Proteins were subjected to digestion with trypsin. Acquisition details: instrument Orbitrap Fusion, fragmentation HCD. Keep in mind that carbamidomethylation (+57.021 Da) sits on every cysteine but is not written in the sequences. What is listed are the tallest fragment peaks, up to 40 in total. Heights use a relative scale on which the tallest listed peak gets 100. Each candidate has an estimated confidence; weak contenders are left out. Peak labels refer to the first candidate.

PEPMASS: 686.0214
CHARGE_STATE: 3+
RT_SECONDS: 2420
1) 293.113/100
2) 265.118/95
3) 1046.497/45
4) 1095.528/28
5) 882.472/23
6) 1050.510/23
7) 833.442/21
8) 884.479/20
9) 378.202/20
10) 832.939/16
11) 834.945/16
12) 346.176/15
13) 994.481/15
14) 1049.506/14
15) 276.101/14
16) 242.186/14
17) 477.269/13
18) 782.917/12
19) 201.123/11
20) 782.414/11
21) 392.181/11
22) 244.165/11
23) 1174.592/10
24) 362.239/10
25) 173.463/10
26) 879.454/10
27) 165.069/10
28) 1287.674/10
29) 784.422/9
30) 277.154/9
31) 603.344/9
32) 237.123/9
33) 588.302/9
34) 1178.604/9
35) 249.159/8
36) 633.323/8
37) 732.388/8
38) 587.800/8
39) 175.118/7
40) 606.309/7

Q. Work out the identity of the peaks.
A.
362.239,y3+
477.269,y4+
606.309,y5+
1046.497,y9+
1174.592,y10+
587.800,y10++
1287.674,y11+
782.414,y13++
832.939,y14++
293.113,b2+
392.181,b3+
588.302,y5-H2O+
265.118,a2+
201.123,internal-VT
242.186,internal-IK
249.159,internal-YI-CO
277.154,internal-YI
378.202,internal-TYI
782.917,y13++ iso1
833.442,y14++ iso1

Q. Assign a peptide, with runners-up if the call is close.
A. YEVTYIIKPDIDEDSKK (prob. 0.99)

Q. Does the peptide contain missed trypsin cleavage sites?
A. 1 altogether: after K16.

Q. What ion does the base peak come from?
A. The peak at m/z 293.113 belongs to b2+, i.e. the first 2 residues (YE), charge 1+.

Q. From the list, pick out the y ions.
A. y3, y4, y5, y9, y10, y11, y13 and y14.